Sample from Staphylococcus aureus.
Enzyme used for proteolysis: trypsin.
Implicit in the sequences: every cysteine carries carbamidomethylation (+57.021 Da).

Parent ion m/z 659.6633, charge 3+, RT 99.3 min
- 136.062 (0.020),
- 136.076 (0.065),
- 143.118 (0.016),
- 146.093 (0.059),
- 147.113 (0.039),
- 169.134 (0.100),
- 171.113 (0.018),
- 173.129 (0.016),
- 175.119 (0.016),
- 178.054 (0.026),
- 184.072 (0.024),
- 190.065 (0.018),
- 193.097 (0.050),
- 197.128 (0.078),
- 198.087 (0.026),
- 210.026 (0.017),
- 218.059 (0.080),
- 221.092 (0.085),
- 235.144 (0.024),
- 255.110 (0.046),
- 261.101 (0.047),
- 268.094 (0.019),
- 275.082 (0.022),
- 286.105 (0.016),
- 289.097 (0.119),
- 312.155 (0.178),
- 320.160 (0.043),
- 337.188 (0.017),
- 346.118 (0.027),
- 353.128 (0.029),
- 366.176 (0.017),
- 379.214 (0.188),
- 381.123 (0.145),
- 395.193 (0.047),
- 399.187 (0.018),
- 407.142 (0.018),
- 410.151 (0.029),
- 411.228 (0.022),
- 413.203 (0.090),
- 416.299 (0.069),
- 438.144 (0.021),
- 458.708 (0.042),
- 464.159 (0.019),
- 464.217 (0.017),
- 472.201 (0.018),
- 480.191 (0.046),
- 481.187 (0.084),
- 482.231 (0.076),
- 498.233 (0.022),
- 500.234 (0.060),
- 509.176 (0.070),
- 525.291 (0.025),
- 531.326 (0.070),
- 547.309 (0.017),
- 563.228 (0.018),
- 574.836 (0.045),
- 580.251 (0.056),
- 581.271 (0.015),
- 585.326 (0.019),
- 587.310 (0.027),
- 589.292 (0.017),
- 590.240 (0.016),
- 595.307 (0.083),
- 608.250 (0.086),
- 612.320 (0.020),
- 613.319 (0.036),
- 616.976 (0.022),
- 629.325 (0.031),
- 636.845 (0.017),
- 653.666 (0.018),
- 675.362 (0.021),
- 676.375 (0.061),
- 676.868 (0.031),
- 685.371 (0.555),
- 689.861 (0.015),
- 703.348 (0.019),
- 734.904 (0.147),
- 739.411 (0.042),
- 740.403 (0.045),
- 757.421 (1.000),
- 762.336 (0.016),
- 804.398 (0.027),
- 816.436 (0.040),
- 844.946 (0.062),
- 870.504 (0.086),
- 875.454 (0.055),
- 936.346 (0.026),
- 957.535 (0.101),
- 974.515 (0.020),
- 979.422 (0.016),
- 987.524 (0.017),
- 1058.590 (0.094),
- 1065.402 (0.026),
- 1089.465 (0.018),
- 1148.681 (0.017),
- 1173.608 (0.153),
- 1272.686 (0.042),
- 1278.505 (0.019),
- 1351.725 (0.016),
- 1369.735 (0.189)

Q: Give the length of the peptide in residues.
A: The peptide has 18 residues.

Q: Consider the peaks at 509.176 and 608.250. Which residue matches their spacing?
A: The spacing comes out at 99.074. That corresponds to valine (V), residue mass 99.068.

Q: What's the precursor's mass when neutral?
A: From (m/z − 1.00728) × 3 we get 1975.968 Da.

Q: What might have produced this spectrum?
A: AGCGYVPVDTSIPEDRIK
Probability: 0.99

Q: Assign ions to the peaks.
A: [(757.421, "y6+"), (685.371, "y12++"), (1369.735, "y12+"), (379.214, "y6++"), (312.155, "int PVD"), (1173.608, "y10+"), (734.904, "y13++"), (381.123, "int CGY"), (289.097, "b3+"), (957.535, "y8+"), (169.134, "int VP-CO"), (1058.590, "y9+"), (413.203, "int PVDT"), (870.504, "y7+"), (608.250, "b6+"), (221.092, "int GY"), (481.187, "a5+"), (218.059, "int GC"), (197.128, "int VP"), (531.326, "y4+"), (509.176, "b5+"), (416.299, "y3+"), (136.076, "imm. Y"), (844.946, "y15++"), (500.234, "int PVDTS"), (580.251, "a6+"), (193.097, "int GY-CO"), (261.101, "a3+"), (480.191, "int CGYV"), (320.160, "int GYV"), (739.411, "y6-H2O+"), (1272.686, "y11+"), (816.436, "y14++"), (147.113, "y1+"), (613.319, "int PVDTSI"), (587.310, "y10++"), (346.118, "b4+"), (275.082, "int GCG"), (498.233, "int PEDR"), (616.976, "y16+++"), (438.144, "int GCGY"), (190.065, "int GC-CO"), (653.666, "precursor-H2O+++"), (1089.465, "b11-H2O+"), (636.845, "y11++"), (1351.725, "y12-H2O+"), (590.240, "b6-H2O+")]